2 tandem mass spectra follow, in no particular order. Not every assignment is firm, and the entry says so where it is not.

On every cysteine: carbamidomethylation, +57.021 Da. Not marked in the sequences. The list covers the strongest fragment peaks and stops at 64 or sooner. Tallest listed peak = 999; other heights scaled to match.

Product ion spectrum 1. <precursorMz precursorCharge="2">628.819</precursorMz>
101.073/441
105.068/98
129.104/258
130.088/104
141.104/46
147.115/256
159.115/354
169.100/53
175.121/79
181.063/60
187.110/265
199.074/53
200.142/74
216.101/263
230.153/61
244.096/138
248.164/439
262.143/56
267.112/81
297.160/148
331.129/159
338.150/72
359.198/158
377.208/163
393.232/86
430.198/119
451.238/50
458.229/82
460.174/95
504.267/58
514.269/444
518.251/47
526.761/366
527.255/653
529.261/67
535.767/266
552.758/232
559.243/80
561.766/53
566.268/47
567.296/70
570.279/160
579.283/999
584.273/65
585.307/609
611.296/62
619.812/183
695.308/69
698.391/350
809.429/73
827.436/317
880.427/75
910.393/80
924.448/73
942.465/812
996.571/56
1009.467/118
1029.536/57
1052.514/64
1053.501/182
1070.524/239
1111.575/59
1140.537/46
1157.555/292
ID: VSQDEIAHETK (very strong)
Theoretical neutral mass: 1255.6044 Da | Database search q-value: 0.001 | Residues the ladder does not order: none
Fragment matches:
* 101.073 = imm(Q)
* 129.104 = y1-H2O
* 130.088 = y1-NH3
* 147.115 = y1
* 159.115 = a2
* 169.100 = b2-H2O
* 187.110 = b2
* 216.101 = SQ internal
* 230.153 = y2-H2O
* 244.096 = QD internal
* 248.164 = y2
* 267.112 = HE internal
* 297.160 = b3-H2O
* 331.129 = SQD internal
* 338.150 = AHE internal
* 359.198 = y3-H2O
* 377.208 = y3
* 430.198 = b4
* 451.238 = EIAH internal
* 460.174 = SQDE internal
* 514.269 = y4
* 526.761 = y9-H2O++
* 527.255 = y9-NH3++
* 535.767 = y9++
* 559.243 = b5
* 567.296 = y5-H2O
* 570.279 = y10-H2O++
* 579.283 = y10++
* 585.307 = y5
* 619.812 = p-H2O++
* 698.391 = y6
* 809.429 = y7-H2O
* 827.436 = y7
* 880.427 = b8
* 924.448 = y8-H2O
* 942.465 = y8
* 1009.467 = b9
* 1052.514 = y9-H2O
* 1053.501 = y9-NH3
* 1070.524 = y9
* 1140.537 = y10-NH3
* 1157.555 = y10

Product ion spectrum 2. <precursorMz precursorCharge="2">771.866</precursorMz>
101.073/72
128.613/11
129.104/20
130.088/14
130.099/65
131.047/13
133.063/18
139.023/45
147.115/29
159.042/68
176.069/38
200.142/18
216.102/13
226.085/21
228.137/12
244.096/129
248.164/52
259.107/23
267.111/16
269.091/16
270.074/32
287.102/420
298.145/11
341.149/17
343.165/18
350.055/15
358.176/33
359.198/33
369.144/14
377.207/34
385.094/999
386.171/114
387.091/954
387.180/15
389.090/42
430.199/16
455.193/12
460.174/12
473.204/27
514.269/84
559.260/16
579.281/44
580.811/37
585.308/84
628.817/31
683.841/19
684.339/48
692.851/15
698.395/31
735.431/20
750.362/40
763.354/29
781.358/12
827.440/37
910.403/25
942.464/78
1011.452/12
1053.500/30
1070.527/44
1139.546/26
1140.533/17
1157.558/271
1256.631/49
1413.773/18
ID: [Carbamyl]-DQVSQDEIAHETK (moderate)
Fragment matches:
* 101.073 = imm(Q)
* 129.104 = y1-H2O
* 130.088 = y1-NH3
* 131.047 = a1
* 147.115 = y1
* 159.042 = b1
* 200.142 = QV-CO internal
* 216.102 = SQ internal
* 228.137 = QV internal
* 244.096 = QD internal
* 248.164 = y2
* 259.107 = a2
* 267.111 = HE internal
* 269.091 = b2-H2O
* 270.074 = b2-NH3
* 287.102 = b2
* 358.176 = a3
* 359.198 = y3-H2O
* 369.144 = b3-NH3
* 377.207 = y3
* 386.171 = b3
* 430.199 = VSQD internal
* 455.193 = b4-H2O
* 460.174 = SQDE internal
* 473.204 = b4
* 514.269 = y4
* 579.281 = y10++
* 585.308 = y5
* 628.817 = y11++
* 683.841 = y12-H2O++
* 684.339 = y12-NH3++
* 692.851 = y12++
* 698.395 = y6
* 763.354 = p-NH3++
* 827.440 = y7
* 942.464 = y8
* 1011.452 = b9-H2O
* 1053.500 = y9-NH3
* 1070.527 = y9
* 1139.546 = y10-H2O
* 1140.533 = y10-NH3
* 1157.558 = y10
* 1256.631 = y11

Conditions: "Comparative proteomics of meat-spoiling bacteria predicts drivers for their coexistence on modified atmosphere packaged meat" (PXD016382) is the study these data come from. The sample: material: bacterial cells; medium: meat simulation medium; time: exponential growth phase. Digestion enzyme: trypsin. The instrument was Q Exactive HF-X, and the fragmentation method was HCD.